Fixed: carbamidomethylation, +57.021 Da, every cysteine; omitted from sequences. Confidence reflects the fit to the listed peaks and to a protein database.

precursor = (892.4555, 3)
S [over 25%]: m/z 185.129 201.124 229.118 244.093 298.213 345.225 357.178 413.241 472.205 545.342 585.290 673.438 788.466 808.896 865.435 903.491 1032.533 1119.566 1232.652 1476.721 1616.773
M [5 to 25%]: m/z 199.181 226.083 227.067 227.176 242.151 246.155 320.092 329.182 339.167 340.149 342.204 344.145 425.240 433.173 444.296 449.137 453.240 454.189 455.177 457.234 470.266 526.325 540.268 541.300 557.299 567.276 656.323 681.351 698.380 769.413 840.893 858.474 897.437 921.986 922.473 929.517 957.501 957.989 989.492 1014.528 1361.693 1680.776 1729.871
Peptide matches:
  DLQDIIAILGM(+15.99)DELSEDDKTVVAR	99%
Mods: oxidation on M11
Molecular formula: C113H191N29O43S
Theoretical neutral mass: 2674.3371 Da
Error: +2.8 ppm
Share of listed intensity explained: 87%
Bond coverage: 20 of 23
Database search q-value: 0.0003
Protein: ATP synthase subunit beta (atpD, A0A0K2G7Z8)
Position in protein: 386-409
Species: Nitrospira moscoviensis
Measured neutral mass: 2674.345 Da
Order taken from the database: D1-L2, G10-M11, A23-R24
Identified fragments: 201.12: a2, 472.21: b4, 1119.57: y10, 244.09: internal-QD, 357.18: b3, 229.12: b2, 673.44: y6, 1232.65: y11, 185.13: internal-IA, 585.29: b5, 788.47: y7, 345.23: y3, 413.24: internal-DIIA, 298.21: internal-IIA, 903.49: y8, 1616.77: y15-CH4SO, 808.90: y15-CH4SO²⁺, 1032.53: y9, 1476.72: y13, 865.44: y16-CH4SO²⁺, 545.34: y5, 342.20: internal-DII, 840.89: y15²⁺, 246.16: y2, 1361.69: y12, 897.44: y16²⁺, 769.41: b7, 199.18: internal-II-CO, 1680.78: y15, 242.15: internal-LQ, 444.30: y4, 455.18: b4-NH3, 957.50: y18-CH4SO²⁺, 989.49: y18²⁺, 227.18: internal-II, 681.35: y12²⁺, 1729.87: y16-CH4SO, 320.09: internal-GM(+15.99)D, 433.17: internal-LGM(+15.99)D, 1014.53: y9-H2O, 339.17: b3-H2O, 340.15: b3-NH3, 449.14: internal-GM(+15.99)DE, 698.38: b6, 567.28: b5-H2O, 329.18: a3

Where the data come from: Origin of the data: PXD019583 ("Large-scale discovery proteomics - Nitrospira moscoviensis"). The biological source of the sample is Nitrospira moscoviensis. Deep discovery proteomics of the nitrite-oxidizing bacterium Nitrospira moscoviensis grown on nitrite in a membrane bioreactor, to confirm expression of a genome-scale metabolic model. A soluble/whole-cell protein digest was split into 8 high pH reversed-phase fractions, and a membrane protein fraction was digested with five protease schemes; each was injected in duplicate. Experimental condition: strain: M-1; genome: NZ_CP011801.1; material: cells; medium: NOB mineral salts medium with nitrite; setting: membrane bioreactor, steady state; extract: membrane protein fraction (DDM solubilised). Protein digestion was performed with trypsin. The measurements were made on Q Exactive.